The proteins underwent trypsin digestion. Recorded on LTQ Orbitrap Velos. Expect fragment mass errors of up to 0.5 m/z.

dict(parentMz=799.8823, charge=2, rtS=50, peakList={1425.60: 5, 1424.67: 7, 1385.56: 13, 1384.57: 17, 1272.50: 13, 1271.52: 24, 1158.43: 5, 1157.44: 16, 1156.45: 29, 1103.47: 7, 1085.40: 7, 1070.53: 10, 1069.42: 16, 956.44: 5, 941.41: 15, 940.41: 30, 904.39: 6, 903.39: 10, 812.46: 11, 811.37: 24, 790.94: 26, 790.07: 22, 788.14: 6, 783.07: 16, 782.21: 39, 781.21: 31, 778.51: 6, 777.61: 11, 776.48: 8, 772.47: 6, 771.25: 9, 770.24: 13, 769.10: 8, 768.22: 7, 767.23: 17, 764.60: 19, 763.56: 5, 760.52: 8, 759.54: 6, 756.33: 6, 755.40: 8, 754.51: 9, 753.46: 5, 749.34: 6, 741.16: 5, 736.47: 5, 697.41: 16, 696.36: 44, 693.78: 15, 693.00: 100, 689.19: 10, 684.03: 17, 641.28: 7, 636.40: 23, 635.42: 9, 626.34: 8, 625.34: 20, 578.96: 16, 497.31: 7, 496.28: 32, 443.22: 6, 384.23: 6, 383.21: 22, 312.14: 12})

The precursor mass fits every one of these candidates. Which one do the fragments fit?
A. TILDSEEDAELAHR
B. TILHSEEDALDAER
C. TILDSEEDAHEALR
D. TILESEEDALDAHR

(A)

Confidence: 99%
Fragment assignments:
- 312.14: y2
- 383.21: y3
- 384.23: y3 iso1
- 443.22: b4
- 496.28: y4
- 497.31: y4 iso1
- 578.96: y10++
- 625.34: y5
- 626.34: y5 iso1
- 636.40: y11++
- 641.28: b6-H2O
- 693.00: y12++
- 696.36: y6
- 697.41: y6 iso1
- 749.34: y13++
- 770.24: b7-H2O
- 790.94: p-H2O++
- 811.37: y7
- 812.46: y7 iso1
- 903.39: b8
- 904.39: b8 iso1
- 940.41: y8
- 941.41: y8 iso1
- 956.44: b9-H2O
- 1069.42: y9
- 1070.53: y9 iso1
- 1085.40: b10-H2O
- 1103.47: b10
- 1156.45: y10
- 1157.44: y10 iso1
- 1271.52: y11
- 1272.50: y11 iso1
- 1384.57: y12
- 1385.56: y12 iso1
- 1424.67: b13
- 1425.60: b13 iso1